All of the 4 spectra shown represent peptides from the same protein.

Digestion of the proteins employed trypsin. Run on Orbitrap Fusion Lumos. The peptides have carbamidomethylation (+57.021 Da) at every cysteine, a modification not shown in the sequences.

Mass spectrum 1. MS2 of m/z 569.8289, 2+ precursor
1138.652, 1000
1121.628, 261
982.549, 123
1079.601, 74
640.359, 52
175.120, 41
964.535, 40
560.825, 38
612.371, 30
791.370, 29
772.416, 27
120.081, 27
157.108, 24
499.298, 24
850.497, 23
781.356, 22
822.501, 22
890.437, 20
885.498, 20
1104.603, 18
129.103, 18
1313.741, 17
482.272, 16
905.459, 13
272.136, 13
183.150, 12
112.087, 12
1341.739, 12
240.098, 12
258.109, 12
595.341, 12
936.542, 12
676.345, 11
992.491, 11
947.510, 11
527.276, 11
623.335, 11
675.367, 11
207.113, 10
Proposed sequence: RPICIPINR (very high)
Peak identities:
  175.120 y1
  499.298 y4
  772.416 y6
  885.498 y7
  982.549 y8
  527.276 b4
  640.359 b5
  850.497 b7
  964.535 b8
  157.108 y1-H2O
  272.136 y2-NH3
  482.272 y4-NH3
  623.335 b5-NH3
  947.510 b8-NH3
  822.501 a7
  936.542 a8
  560.825 p-H2O(2+)
  1138.652 p
  112.087 R-NH3 immonium

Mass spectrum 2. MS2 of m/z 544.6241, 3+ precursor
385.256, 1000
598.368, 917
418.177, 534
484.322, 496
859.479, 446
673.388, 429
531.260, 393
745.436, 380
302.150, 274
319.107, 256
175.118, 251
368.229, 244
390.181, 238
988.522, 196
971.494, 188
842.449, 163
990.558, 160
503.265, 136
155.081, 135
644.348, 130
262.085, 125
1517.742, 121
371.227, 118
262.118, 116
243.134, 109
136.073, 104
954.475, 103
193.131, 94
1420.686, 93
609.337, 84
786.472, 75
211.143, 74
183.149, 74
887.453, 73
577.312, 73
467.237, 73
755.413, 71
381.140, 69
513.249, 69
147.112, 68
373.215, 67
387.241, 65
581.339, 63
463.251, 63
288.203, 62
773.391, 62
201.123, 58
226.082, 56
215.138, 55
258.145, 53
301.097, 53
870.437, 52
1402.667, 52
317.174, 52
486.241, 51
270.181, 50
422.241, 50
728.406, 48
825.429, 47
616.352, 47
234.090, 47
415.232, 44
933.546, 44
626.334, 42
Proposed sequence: CTGVILENFNVPIR (very high)
Peak identities:
  175.118 y1
  288.203 y2
  385.256 y3
  193.131 y3(2+)
  484.322 y4
  598.368 y5
  745.436 y6
  859.479 y7
  988.522 y8
  262.085 b2
  319.107 b3
  418.177 b4
  531.260 b5
  644.348 b6
  773.391 b7
  368.229 y3-NH3
  581.339 y5-NH3
  728.406 y6-NH3
  842.449 y7-NH3
  971.494 y8-NH3
  301.097 b3-H2O
  513.249 b5-H2O
  626.334 b6-H2O
  234.090 a2
  390.181 a4
  503.265 a5
  616.352 a6
  183.149 internal PI-CO
  211.143 internal PI
  215.138 internal LE-CO
  243.134 internal LE
  258.145 internal TGV
  262.118 internal NF
  270.181 internal GVI
  371.227 internal TGVI

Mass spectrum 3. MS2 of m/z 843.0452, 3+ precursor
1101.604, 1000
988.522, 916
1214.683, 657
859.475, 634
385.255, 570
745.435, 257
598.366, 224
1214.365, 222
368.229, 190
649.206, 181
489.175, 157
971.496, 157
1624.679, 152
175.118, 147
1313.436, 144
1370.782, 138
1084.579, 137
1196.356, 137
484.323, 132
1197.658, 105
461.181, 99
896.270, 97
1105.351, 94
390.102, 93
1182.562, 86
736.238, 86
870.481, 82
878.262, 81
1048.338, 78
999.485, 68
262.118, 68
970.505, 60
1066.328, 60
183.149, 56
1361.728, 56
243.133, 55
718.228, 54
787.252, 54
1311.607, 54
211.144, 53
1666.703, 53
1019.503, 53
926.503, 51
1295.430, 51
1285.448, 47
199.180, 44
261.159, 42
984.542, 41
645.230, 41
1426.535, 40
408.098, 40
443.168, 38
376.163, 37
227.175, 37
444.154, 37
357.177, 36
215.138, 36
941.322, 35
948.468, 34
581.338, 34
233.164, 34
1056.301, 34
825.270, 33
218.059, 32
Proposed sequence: CGN(+0.98)GVCSCCTGVILENFNVPIR (high)
Peak identities:
  175.118 y1
  385.255 y3
  484.323 y4
  598.366 y5
  745.435 y6
  859.475 y7
  988.522 y8
  1101.604 y9
  1214.683 y10
  1370.782 y12
  218.059 b2
  390.102 b4
  489.175 b5
  649.206 b6
  736.238 b7
  896.270 b8
  1056.301 b9
  1214.365 b11
  1313.436 b12
  1426.535 b13
  368.229 y3-NH3
  581.338 y5-NH3
  970.505 y8-H2O
  971.496 y8-NH3
  1084.579 y9-NH3
  1197.658 y10-NH3
  718.228 b7-H2O
  878.262 b8-H2O
  1196.356 b11-H2O
  1295.430 b12-H2O
  461.181 a5
  1285.448 a12
  183.149 internal PI-CO
  199.180 internal IL-CO
  211.144 internal PI
  215.138 internal LE-CO
  227.175 internal IL
  243.133 internal LE
  262.118 internal NF
  357.177 internal LEN
  376.163 internal NFN
  408.098 internal CSC

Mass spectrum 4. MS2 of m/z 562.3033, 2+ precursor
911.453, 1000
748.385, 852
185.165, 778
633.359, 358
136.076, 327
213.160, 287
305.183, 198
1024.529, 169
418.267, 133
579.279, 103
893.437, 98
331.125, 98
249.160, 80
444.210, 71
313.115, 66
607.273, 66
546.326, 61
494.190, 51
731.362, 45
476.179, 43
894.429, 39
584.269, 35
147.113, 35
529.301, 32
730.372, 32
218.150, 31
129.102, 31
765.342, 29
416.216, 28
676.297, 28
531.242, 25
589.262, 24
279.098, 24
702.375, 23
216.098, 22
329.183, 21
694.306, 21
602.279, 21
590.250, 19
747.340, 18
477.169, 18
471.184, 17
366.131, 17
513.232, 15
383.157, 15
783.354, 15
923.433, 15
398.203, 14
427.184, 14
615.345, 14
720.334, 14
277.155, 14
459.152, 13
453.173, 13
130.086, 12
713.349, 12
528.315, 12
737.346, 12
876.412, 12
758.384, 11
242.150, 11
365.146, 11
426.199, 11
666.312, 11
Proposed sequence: VLYN(+0.98)SQISAK (very high)
Peak identities:
  147.113 y1
  218.150 y2
  305.183 y3
  418.267 y4
  546.326 y5
  633.359 y6
  748.385 y7
  911.453 y8
  1024.529 y9
  213.160 b2
  129.102 y1-H2O
  130.086 y1-NH3
  528.315 y5-H2O
  529.301 y5-NH3
  615.345 y6-H2O
  730.372 y7-H2O
  731.362 y7-NH3
  893.437 y8-H2O
  894.429 y8-NH3
  185.165 a2
  216.098 internal SQ
  242.150 internal QI
  249.160 internal LY-CO
  277.155 internal LY
  279.098 internal YN(+0.98)
  313.115 internal N(+0.98)SQ-H2O
  329.183 internal SQI
  331.125 internal N(+0.98)SQ
  366.131 internal YN(+0.98)S
  416.216 internal SQIS
  444.210 internal N(+0.98)SQI
  494.190 internal YN(+0.98)SQ
  136.076 Y immonium

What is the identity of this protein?
DUF4773 domain-containing protein (g.30319, A0A1B6H059, Cuerna arida).

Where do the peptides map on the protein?
CGNGVCSCCTGVILENFNVPIR (79-100), CTGVILENFNVPIR (87-100), VLYNSQISAK (126-135), RPICIPINR (138-146).

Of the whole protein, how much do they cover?
Residue count: 41 covered of 254 total (16%).